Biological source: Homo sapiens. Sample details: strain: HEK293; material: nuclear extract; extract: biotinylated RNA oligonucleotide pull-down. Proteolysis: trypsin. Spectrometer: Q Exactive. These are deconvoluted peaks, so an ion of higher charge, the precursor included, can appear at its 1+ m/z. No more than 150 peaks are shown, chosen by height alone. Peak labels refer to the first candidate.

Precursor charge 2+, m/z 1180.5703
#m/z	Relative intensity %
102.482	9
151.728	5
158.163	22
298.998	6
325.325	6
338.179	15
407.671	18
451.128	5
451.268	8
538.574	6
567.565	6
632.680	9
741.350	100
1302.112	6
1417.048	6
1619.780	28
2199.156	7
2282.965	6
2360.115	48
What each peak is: b3 at 338.179; b4 at 451.268; y7 at 741.350; b15 at 1619.780
Best match: SIHLAC[Carbamidomethyl]TAGIFDAYVPPEGDAR (tentative, 60%)